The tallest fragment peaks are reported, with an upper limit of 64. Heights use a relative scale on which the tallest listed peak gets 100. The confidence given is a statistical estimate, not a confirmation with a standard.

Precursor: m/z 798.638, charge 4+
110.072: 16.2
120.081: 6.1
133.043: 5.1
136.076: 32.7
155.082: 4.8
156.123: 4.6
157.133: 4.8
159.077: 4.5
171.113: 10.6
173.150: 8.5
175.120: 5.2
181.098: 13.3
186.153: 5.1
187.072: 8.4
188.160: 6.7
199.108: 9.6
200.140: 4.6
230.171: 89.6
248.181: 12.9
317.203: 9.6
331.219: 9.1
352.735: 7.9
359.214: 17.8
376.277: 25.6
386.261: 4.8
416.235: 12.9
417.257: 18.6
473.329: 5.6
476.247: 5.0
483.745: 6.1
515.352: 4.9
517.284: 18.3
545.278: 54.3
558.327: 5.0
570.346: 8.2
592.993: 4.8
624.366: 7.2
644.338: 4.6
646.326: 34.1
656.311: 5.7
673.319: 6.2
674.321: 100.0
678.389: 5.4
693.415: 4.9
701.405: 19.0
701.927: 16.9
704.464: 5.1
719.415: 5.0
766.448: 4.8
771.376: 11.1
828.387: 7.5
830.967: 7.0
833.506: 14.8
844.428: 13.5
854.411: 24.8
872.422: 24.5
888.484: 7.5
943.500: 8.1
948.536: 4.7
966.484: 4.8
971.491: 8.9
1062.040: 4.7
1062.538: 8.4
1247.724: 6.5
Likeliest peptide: (+229.16)-EGEEPTVYS(+79.97)DDEEPK(+229.16)DETARK(+229.16) (95%)
PTMs: a TMT 6/10/11-plex tag on the N-terminus, phosphorylation on S9, a TMT 6/10/11-plex tag on K15 and a TMT 6/10/11-plex tag on K21
Molecular formula: C124[13C]12H215N29[15N]3O53P
Intensity explained: 77%
Bond coverage: 15 of 20
Protein match: Membrane-associated progesterone receptor component 1 (Pgrmc1, O55022)
Measured neutral mass: 3190.523 Da
Order not shown by the fragments: Y8-D10, P14-K15, T18-R20
Fragment matches: 136.076 is imm(Y) | 159.077 is internal-GE-28 | 171.113 is internal-PT-28 | 181.098 is internal-PT-18 | 187.072 is internal-GE | 199.108 is internal-PT | 230.171 is cleaved tag | 331.219 is a1 | 352.735 is y4(2+) | 359.214 is b1 | 376.277 is y1 | 416.235 is b2 | 417.257 is y5(2+) | 515.352 is y2-17 | 517.284 is a3 | 545.278 is b3 | 570.346 is internal-PK(+229.16)D | 646.326 is a4 | 656.311 is b4-18 | 674.321 is b4 | 693.415 is y8-17(2+) | 701.927 is y8(2+) | 704.464 is y4 | 766.448 is y9(2+) | 771.376 is b5 | 830.967 is y10(2+) | 833.506 is y5 | 844.428 is a6 | 854.411 is b6-18 | 872.422 is b6 | 888.484 is y11(2+) | 943.500 is a7 | 948.536 is y6 | 971.491 is b7 | 1062.040 is y14-98(2+) | 1062.538 is y14-98(2+) iso1

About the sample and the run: The sample comes from Mus musculus. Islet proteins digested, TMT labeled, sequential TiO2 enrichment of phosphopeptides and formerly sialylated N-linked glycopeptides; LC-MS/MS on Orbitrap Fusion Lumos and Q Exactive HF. Sample conditions: strain: C57BL/6J; material: pancreatic islets.